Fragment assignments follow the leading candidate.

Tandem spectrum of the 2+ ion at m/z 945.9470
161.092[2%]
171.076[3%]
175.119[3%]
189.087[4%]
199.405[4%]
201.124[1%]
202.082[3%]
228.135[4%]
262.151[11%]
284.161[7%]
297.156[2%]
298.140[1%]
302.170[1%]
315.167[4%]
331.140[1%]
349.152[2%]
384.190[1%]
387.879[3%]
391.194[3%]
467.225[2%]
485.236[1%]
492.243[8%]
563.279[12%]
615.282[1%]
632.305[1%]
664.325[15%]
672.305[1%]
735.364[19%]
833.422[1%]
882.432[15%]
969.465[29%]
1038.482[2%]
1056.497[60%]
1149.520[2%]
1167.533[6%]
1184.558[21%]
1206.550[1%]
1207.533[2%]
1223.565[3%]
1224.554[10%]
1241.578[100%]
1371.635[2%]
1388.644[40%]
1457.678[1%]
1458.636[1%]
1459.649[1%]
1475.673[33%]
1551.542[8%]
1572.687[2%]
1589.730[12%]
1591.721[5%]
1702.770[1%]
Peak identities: 175.119 y1+; 262.151 y2+; 391.194 y3+; 492.243 y4+; 563.279 y5+; 664.325 y6+; 735.364 y7+; 882.432 y8+; 969.465 y9+; 485.236 y9++; 1056.497 y10+; 1184.558 y11+; 1241.578 y12+; 1388.644 y13+; 1475.673 y14+; 1589.730 y15+; 189.087 b2+; 302.170 b3+; 1038.482 y10-H2O+; 1167.533 y11-NH3+; 1223.565 y12-H2O+; 1224.554 y12-NH3+; 1457.678 y14-H2O+; 1572.687 y15-NH3+; 171.076 b2-H2O+; 284.161 b3-H2O+; 632.305 b6-H2O+; 161.092 a2+; 201.124 SL internal; 202.082 NS internal; 228.135 LN internal; 297.156 SLN-H2O internal; 315.167 SLN internal; 331.140 NSF-H2O internal; 349.152 NSF internal
Best candidate: TSLNSFGQSSFATATESR
Est. probability: 99%
Modifications: none | Chemical formula: C79H123N23O31 | Precursor error: +2.1 ppm | Matched intensity: 92% | Bonds covered: 16 of 17

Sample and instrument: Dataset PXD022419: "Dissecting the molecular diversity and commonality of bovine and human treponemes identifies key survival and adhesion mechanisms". For digestion, trypsin was used. These spectra were measured on Q Exactive.